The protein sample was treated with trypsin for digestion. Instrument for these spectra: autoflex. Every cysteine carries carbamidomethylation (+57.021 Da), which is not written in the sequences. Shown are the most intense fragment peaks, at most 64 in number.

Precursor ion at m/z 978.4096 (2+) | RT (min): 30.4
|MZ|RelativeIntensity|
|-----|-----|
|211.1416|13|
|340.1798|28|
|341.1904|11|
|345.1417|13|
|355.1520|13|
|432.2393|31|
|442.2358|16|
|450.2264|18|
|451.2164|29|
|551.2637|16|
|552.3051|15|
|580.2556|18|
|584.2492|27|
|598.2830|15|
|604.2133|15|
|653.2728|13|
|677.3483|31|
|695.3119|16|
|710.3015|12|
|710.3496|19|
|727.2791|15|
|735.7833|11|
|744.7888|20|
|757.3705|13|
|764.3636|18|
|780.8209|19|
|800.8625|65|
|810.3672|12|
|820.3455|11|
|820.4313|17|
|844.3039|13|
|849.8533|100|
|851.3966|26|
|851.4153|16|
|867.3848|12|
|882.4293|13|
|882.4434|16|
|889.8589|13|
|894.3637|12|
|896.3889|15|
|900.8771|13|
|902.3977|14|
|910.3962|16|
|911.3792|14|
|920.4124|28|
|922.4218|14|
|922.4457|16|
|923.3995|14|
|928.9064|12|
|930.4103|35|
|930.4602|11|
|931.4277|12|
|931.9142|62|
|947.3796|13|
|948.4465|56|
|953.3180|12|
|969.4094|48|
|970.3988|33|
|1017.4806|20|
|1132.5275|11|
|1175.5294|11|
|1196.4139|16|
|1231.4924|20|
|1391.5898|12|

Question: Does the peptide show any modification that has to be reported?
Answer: Yes. What should be reported: phosphorylation on S8.

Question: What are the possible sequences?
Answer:
1) QEPLEEDS[Phospho]PSSSSAGLDK 99%

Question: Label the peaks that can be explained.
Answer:
PL internal: 211.1416
b3: 355.1520
y4: 432.2393
b4-H2O: 450.2264
b4-NH3: 451.2164
b5-NH3: 580.2556
PLEED internal: 584.2492
y7: 677.3483
y14-H2O 2+: 735.7833
y14 2+: 744.7888
y8: 764.3636
y16-H3PO4 2+: 800.8625
y16 2+: 849.8533
y9: 851.4153
b8-H3PO4: 910.3962
y10-H2O: 930.4602
y10-NH3: 931.4277
y10: 948.4465
p-H2O 2+: 969.4094
y11-H3PO4: 1017.4806
y12-H3PO4: 1132.5275

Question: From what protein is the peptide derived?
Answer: Fos-related antigen 2 (FOSL2, P15408), residues 223 to 240.